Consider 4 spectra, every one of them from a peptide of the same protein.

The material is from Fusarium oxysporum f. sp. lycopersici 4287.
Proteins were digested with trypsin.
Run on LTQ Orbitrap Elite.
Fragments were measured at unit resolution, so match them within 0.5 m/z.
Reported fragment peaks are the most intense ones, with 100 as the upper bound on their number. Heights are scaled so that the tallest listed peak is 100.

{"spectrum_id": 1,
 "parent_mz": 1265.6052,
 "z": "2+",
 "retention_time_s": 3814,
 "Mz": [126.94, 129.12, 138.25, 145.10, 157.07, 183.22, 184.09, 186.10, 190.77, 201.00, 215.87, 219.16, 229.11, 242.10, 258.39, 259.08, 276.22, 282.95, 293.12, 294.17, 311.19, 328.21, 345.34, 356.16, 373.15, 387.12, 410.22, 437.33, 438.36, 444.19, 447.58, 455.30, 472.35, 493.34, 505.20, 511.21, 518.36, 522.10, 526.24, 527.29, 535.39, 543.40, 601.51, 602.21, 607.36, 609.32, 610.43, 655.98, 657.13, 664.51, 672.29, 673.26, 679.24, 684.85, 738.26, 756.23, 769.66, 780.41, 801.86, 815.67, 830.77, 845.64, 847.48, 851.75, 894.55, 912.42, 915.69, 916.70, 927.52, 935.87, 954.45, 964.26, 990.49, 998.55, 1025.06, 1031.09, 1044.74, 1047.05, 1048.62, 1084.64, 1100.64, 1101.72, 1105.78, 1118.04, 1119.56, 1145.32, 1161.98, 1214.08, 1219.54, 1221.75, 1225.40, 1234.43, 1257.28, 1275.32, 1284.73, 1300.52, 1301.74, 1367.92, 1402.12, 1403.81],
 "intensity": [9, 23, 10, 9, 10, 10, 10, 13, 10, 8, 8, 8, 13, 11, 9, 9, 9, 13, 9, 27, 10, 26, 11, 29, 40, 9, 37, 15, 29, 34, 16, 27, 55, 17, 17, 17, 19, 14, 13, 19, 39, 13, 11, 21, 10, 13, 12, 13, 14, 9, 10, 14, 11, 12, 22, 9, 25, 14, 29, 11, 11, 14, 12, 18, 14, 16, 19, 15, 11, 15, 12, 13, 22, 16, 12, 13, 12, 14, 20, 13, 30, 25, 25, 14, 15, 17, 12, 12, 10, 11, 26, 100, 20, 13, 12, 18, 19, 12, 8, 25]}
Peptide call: SGNNVM(+15.99)AEYFTSLGKNHELQFK (firm, 99%)
Ions assigned:
m/z 129.12: y1-H2O
m/z 145.10: b2
m/z 242.10: b3-NH3
m/z 259.08: b3
m/z 276.22: y2-H2O
m/z 294.17: y2
m/z 356.16: b4-NH3
m/z 373.15: b4
m/z 444.19: a5
m/z 455.30: b5-NH3
m/z 472.35: b5
m/z 518.36: y4-NH3
m/z 535.39: y4
m/z 602.21: b6-NH3
m/z 664.51: y5
m/z 672.29: b7-H2O
m/z 673.26: b7-NH3
m/z 915.69: y7
m/z 954.45: a9
m/z 1100.64: y9
m/z 1101.72: y9+i
m/z 1300.52: b12-NH3 or y11

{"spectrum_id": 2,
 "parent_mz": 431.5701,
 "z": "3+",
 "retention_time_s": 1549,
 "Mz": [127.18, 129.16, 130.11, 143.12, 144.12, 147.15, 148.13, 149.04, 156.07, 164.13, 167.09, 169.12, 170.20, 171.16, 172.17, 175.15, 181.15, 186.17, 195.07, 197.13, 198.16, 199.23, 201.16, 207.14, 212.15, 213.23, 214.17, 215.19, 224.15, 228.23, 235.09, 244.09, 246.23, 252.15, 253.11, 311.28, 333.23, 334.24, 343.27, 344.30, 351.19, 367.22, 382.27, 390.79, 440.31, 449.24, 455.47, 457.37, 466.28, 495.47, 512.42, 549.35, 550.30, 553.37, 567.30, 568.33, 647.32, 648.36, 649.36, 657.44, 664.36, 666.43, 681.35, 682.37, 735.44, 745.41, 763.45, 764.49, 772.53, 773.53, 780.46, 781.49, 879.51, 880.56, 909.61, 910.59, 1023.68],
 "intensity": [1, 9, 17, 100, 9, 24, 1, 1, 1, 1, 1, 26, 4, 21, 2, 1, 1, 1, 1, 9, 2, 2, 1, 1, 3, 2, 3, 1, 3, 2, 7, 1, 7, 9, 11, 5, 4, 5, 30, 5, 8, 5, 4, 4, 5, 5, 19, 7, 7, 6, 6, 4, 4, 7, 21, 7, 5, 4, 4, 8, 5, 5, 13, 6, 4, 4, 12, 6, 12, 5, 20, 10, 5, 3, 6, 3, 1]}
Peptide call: AVVNHDSLNPVK (firm, 99%)
Ions assigned:
m/z 129.16: y1-H2O
m/z 130.11: y1-NH3
m/z 143.12: a2
m/z 147.15: y1
m/z 171.16: b2
m/z 228.23: y2-H2O
m/z 246.23: y2
m/z 252.15: b3-H2O or b5-H2O^2
m/z 343.27: y3
m/z 367.22: b4-NH3
m/z 440.31: y4-NH3
m/z 455.47: y8^2
m/z 457.37: y4
m/z 512.42: y9^2
m/z 657.44: y6
m/z 772.53: y7
m/z 773.53: y7+i
m/z 909.61: y8
m/z 910.59: y8+i

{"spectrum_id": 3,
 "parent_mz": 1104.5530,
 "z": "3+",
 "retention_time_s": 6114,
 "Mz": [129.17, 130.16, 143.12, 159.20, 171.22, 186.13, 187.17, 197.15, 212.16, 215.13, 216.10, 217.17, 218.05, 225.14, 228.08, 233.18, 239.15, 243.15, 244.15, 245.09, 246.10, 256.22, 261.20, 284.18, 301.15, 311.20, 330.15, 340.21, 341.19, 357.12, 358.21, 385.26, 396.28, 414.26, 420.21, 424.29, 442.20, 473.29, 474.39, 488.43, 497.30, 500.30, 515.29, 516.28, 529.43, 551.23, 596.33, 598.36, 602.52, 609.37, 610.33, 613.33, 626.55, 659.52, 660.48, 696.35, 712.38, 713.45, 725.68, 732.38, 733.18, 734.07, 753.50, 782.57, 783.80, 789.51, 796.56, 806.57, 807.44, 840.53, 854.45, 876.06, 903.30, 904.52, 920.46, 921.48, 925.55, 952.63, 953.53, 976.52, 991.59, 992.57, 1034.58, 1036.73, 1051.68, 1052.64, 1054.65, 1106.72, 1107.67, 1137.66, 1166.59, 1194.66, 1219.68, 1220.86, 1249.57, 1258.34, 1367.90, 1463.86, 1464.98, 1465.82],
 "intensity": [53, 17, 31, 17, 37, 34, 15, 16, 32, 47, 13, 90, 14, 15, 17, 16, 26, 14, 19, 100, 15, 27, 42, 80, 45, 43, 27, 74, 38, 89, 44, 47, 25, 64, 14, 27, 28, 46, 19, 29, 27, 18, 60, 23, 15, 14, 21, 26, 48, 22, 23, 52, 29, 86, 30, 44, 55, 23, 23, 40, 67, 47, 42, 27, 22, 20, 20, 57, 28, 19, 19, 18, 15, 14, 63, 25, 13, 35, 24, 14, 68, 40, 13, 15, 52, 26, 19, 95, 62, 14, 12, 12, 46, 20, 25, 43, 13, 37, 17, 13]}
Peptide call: GLITGPSGDPNKPWGSANVPFIDANFGNNLNK (firm, 99%)
Ions assigned:
m/z 129.17: y1-H2O
m/z 143.12: a2
m/z 159.20: imm W
m/z 171.22: b2
m/z 243.15: y2-H2O
m/z 244.15: y2-NH3
m/z 256.22: a3
m/z 261.20: y2
m/z 284.18: b3
m/z 385.26: b4
m/z 424.29: b5-H2O
m/z 442.20: b5
m/z 488.43: y4
m/z 602.52: y5
m/z 626.55: b7
m/z 659.52: y6
m/z 660.48: y6+i
m/z 789.51: y7-NH3
m/z 806.57: y7
m/z 807.44: y7+i
m/z 920.46: y8
m/z 921.48: y8+i
m/z 991.59: y9
m/z 992.57: y9+i
m/z 1106.72: y10
m/z 1107.67: y10+i
m/z 1137.66: b12
m/z 1219.68: y11
m/z 1220.86: y11+i
m/z 1463.86: y13
m/z 1464.98: y13+i

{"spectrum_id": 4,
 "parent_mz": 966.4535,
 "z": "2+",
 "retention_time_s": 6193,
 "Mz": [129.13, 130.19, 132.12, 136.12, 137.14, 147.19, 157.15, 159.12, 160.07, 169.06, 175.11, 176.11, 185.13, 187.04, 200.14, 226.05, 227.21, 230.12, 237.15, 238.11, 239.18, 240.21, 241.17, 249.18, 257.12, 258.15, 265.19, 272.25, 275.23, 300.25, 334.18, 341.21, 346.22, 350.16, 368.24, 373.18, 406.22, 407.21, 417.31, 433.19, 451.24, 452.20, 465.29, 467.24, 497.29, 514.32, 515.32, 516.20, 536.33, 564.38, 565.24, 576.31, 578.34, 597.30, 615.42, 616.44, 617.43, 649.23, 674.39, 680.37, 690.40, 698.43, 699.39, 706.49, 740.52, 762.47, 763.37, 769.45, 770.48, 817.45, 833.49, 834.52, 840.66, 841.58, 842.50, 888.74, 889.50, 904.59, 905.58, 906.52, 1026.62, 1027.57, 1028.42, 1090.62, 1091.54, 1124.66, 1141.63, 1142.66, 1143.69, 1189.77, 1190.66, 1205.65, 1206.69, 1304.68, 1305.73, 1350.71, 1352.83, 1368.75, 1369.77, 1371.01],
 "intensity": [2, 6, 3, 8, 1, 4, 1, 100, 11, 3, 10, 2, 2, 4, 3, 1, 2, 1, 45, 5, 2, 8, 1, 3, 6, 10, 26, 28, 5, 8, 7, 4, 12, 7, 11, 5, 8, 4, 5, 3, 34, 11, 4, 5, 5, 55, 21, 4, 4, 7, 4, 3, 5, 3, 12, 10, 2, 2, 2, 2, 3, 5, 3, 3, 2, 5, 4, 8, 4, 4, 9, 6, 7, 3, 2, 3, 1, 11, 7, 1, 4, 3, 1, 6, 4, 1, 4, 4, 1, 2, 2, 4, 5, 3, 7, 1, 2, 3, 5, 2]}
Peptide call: TYWIYDWAAM(+15.99)TPAAQK (firm, 99%)
Ions assigned:
m/z 129.13: y1-H2O
m/z 130.19: y1-NH3
m/z 136.12: imm Y
m/z 147.19: y1
m/z 159.12: imm W
m/z 237.15: a2
m/z 258.15: y2-NH3
m/z 265.19: b2
m/z 275.23: y2
m/z 346.22: y3
m/z 417.31: y4
m/z 433.19: b3-H2O
m/z 451.24: b3
m/z 452.20: b3+i
m/z 497.29: y5-NH3
m/z 514.32: y5
m/z 515.32: y5+i
m/z 536.33: a4
m/z 564.38: b4
m/z 597.30: y6-H2O
m/z 615.42: y6
m/z 762.47: y7
m/z 833.49: y8
m/z 904.59: y9
m/z 905.58: y9+i
m/z 1090.62: y10
m/z 1091.54: y10+i
m/z 1205.65: y11
m/z 1350.71: y12-H2O
m/z 1368.75: y12

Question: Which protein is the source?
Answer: Uncharacterized protein (FOXG_17014, A0A0J9WBF3).

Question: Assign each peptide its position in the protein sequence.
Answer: AVVNHDSLNPVK (32-43), SGNNVMAEYFTSLGKNHELQFK (176-197), TYWIYDWAAMTPAAQK (203-218), GLITGPSGDPNKPWGSANVPFIDANFGNNLNK (219-250).

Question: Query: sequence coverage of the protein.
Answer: 32% coverage, from 82 of 253 residues.